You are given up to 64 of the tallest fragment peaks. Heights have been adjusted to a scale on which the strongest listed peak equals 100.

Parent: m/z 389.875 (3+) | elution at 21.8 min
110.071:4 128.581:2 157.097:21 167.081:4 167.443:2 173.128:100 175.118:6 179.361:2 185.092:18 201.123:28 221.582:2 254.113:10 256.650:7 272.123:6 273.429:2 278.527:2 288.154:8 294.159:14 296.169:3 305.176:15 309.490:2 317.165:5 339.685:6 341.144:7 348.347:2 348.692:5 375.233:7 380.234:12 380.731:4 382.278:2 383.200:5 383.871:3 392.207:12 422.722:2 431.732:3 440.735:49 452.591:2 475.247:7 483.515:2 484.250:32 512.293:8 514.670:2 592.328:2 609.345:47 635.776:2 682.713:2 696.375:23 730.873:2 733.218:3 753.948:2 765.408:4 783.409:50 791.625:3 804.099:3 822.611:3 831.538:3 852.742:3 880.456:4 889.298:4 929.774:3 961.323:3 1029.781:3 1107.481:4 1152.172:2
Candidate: SLSPSSPHTVR (prob. 99%)
Modifications: none
Elemental formula: C49H82N16O17
Protein match: Mucin-5B (MUC5B, Q9HC84)
Taxon: Homo sapiens
Observed mass: 1166.603 Da
Order not shown by the fragments: S1-L2, T9-V10
Peaks accounted for:
- y_1 +R, 175.118
- y_3 +TV, 375.233
- y_4 +H, 512.293
- y_4^2, 256.650
- y_5 +P, 609.345
- y_5^2, 305.176
- y_6 +S, 696.375
- y_6^2, 348.692
- y_7 +S, 783.409
- y_7^2, 392.207
- y_8 +P, 880.456
- y_8^2, 440.735
- y_8^3, 294.159
- y_9^2 +S, 484.250
- b_2 +SL, 201.123
- b_3 +S, 288.154
- y_5-H2O^2, 296.169
- y_6-H2O^2, 339.685
- y_7-H2O^2, 383.200
- y_8-H2O^2, 431.732
- y_9-H2O^2, 475.247
- a_2, 173.128
- precursor-H2O^3, 383.871
- SP-CO internal, 157.097
- SP-H2O internal, 167.081
- SP internal, 185.092
- SPS-H2O internal, 254.113
- SPS internal, 272.123
- immonium H, 110.071

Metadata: The origin of the sample is Homo sapiens. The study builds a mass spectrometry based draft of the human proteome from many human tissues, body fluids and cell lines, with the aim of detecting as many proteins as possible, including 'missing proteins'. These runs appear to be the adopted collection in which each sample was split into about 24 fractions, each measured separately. Digestion protease: trypsin. Which fragmentation method? HCD.